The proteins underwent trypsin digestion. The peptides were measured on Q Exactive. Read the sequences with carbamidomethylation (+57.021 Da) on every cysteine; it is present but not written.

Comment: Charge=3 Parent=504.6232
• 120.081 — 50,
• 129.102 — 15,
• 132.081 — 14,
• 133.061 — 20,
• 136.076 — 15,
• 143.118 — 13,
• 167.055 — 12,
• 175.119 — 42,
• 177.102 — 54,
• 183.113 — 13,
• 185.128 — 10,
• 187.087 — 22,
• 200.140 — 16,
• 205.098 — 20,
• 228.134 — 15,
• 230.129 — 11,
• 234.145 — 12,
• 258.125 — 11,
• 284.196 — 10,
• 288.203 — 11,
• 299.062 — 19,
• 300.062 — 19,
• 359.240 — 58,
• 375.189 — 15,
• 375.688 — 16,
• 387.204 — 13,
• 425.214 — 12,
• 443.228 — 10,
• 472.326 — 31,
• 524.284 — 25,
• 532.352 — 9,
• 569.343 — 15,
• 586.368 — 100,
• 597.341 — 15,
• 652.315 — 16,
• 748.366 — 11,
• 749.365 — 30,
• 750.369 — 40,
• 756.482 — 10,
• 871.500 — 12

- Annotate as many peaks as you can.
  175.119 [y1] | 288.203 [y2] | 359.240 [y3] | 472.326 [y4] | 586.368 [y5] | 871.500 [y8] | 443.228 [b4] | 569.343 [y5-NH3] | 425.214 [b4-H2O] | 524.284 [b5-H2O]

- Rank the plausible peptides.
  ENKAVVDGINIAIR
Est. probability: 99%

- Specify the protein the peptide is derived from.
  Large ribosomal subunit protein uL24 (rplX, A1B038), residues 32 to 45.

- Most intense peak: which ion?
  m/z 586.368: y5, the last 5 residues (NIAIR), charge 1+.

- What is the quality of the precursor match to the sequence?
  Calculated m/z 504.6229 implies an error of +0.7 ppm.

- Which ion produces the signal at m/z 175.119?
  Peak m/z 175.119 -> y1: the last residue (R), charge 1+.